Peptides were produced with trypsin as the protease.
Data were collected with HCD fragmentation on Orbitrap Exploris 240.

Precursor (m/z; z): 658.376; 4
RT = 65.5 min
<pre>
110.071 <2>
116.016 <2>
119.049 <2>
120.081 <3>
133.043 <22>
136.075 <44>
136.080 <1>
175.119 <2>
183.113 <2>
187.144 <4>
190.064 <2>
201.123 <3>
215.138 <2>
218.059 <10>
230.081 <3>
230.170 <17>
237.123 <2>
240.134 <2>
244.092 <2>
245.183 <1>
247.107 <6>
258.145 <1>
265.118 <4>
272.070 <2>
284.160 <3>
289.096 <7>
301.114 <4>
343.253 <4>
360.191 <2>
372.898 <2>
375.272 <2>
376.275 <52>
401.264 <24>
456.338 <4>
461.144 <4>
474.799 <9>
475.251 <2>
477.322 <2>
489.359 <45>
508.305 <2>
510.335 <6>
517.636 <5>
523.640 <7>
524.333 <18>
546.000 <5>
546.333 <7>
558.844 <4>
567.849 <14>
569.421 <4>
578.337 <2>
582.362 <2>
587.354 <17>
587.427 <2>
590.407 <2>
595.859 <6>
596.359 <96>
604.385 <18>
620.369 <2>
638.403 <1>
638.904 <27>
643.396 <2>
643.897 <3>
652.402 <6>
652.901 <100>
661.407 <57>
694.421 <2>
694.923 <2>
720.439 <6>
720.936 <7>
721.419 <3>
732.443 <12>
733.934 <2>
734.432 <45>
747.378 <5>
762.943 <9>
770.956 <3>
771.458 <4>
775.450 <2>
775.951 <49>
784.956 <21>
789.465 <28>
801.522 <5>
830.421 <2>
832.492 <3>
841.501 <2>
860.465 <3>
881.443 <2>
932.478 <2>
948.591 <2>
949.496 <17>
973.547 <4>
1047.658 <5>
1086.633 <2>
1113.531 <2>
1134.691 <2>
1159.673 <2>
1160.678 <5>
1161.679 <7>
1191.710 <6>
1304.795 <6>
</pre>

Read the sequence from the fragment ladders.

The precursor at m/z 658.376, charge 4+, has a neutral mass of 2629.475 Da.

y series read C-terminus first; origin at water plus a proton (19.018):
y1 376.275: +357.257 = K(+229.16)
y2 489.359: +113.084 = L/I
y3 604.385: +115.026 = D
y4 661.407: +57.022 = G
y5 732.443: +71.036 = A
y6 789.465: +57.022 = G
y7 949.496: +160.031 = C(+57.02)
Taking the last y ion from MH+ leaves 1680.99 = a gap, left open

Series: b; read from: N-terminus; start: a proton (1.007):
b1 587.427: +586.420 = K(+229.16) with the terminal +229.16
b3 801.522: +214.095 = a gap that could be D + V
b4 948.591: +147.069 = F
b5 1047.658: +99.067 = V
b6 1134.691: +87.033 = S
b7 1191.710: +57.019 = G
b8 1304.795: +113.085 = L/I

b 1304.795 plus y 949.496 differs from the neutral mass plus two protons by 377.20 = a gap, left open

Combined: [TMT6plex]-K[TMT6plex]{214.095}FVSGL{377.20}C[Carbamidomethyl]GAGDLK[TMT6plex]. These steps give only the mass of each gap. Each L may be isoleucine.

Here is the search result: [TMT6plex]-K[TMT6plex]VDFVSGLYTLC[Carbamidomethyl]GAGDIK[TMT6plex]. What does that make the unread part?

214.095 = VD (calculated 214.095)
377.20 = YTL (calculated 377.195)
Its calculated mass is 2629.476 Da, and the precursor gives 2629.475.

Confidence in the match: near certain
Peak assignments:
652.901	b8++
596.359	b7++
661.407	y4
376.275	y1
775.951	b10-H2O++
489.359	y2
734.432	b9++
136.075	Imm-Y
789.465	y6
401.264	b3++
133.043	Imm-C(cam)
784.956	b10++
524.333	b5++
604.385	y3
587.354	y3-NH3
230.170	cleaved tag
949.496	y7
567.849	b6++
732.443	y5
218.059	int. C[Carbamidomethyl]G
474.799	b4++
289.096	int. C[Carbamidomethyl]GA
1304.795	b8
1191.710	b7
247.107	int. YT-H2O
801.522	b3
1047.658	b5
558.844	b6-H2O++
771.458	y6-H2O
301.114	int. GAGD
187.144	int. TL-CO
265.118	int. YT
643.897	b8-H2O++
832.492	b11-H2O++
120.081	Imm-F
240.134	int. SGL-H2O
1134.691	b6
475.251	y7++
190.064	int. C[Carbamidomethyl]G-CO
215.138	int. TL
643.396	y4-H2O
587.427	b1
948.591	b4
244.092	int. AGD
237.123	int. YT-CO
841.501	b11++
245.183	y2++
258.145	int. SGL
Probable second peptide in the scan: [TMT6plex]-LILPGLMSSR, 2+, precursor 658.40. Ions: y1 175.119, b2 456.338, b3 569.421, y7 747.378, y8 860.465, y9 973.547